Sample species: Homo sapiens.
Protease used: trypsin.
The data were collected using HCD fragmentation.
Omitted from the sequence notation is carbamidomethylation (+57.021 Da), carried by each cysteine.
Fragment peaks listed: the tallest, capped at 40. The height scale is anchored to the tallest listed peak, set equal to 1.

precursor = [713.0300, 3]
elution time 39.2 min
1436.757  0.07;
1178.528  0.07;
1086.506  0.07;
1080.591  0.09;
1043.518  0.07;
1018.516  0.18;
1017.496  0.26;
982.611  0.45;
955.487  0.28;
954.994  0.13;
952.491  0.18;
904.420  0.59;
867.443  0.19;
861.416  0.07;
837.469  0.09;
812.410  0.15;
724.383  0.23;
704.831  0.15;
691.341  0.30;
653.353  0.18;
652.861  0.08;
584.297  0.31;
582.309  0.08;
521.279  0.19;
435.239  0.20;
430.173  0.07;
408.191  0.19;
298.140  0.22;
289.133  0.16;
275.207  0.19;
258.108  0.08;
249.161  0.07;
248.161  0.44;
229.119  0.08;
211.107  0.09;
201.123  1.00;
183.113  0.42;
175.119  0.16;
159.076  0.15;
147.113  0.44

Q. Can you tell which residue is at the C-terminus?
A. K, that is, lysine.

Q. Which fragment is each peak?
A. y1 = 147.113 | y2 = 275.207 | y3 = 435.239 | y4 = 582.309 | y5 = 653.353 | y6 = 724.383 | y7 = 837.469 | y8 = 952.491 | y9 = 1080.591 | y12 = 1436.757 | y16++ = 954.994 | b2 = 229.119 | y11-NH3++ = 652.861 | y14-NH3++ = 867.443 | b2-H2O = 211.107 | b3-H2O = 298.140 | b10-H2O++ = 584.297 | a2 = 201.123 | int SA = 159.076 | int CK = 289.133 | int QWD = 430.173 | y16++ isotope = 955.487

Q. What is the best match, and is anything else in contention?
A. EVSAQWDQLKDLAAFCKK [secure, 99%]

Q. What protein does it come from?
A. Spectrin beta chain, erythrocytic (SPTB, P11277), residues 720 to 737.